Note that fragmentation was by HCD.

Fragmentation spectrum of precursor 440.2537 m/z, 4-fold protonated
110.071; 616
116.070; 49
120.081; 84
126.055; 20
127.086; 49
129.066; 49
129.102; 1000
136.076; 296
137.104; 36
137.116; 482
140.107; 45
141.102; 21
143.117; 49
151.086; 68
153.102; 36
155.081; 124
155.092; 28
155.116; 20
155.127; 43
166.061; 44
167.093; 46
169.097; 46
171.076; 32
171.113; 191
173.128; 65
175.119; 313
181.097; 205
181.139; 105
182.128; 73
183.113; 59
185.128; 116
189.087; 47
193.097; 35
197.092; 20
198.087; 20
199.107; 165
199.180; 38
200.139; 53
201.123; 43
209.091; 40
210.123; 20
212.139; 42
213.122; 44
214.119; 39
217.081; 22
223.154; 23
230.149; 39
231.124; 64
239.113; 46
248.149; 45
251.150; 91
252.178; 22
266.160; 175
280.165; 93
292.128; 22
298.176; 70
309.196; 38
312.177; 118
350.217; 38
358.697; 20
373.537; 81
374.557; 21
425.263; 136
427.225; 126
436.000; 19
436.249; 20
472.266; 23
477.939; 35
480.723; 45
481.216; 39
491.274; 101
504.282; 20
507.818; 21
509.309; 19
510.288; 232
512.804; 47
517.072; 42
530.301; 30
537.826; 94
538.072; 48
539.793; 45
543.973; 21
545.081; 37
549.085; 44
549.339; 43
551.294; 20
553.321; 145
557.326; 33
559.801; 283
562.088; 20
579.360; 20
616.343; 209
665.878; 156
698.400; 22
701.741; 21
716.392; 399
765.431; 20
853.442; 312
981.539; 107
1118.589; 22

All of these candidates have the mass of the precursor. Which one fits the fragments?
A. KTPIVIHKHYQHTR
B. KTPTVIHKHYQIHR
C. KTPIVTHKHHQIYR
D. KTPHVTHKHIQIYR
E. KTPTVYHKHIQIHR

B
Compare the matched b and y ions: 7 for A, 19 for B, 14 for C, 6 for D and 11 for E.

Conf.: 0.99
Marked peaks: Imm-H (110.07); Imm-Y (136.08); int(TP-CO) (171.11); int(TV-CO) (173.13); y1 (175.12); int(TP-H2O) (181.10); int(TV-H2O) (183.11); int(TP) (199.11); int(TV) (201.12); b2-H2O (212.14); b2-NH3 (213.12); int(IH-CO) (223.15); b2 (230.15); int(IH) (251.15); int(HK) (266.16); int(PTV-H2O) (280.17); int(YQ) (292.13); int(PTV) (298.18); b3-H2O (309.20); y2 (312.18); int(VIH) (350.22); y5++ (358.70); y8+++ (373.54); y3 (425.26); y6++ (427.23); parent-NH3++++ (436.00); parent-NH3++++ 13C (436.25); y11+++ (477.94); y7++ (491.27); b5-H2O (509.31); y12+++ (510.29); b9-H2O++ (512.80); y13+++ (543.97); y8-NH3++ (551.29); y4 (553.32); y8++ (559.80); y9++ (616.34); y10++ (665.88); y5 (716.39); y6 (853.44); y7 (981.54); y8 (1118.59)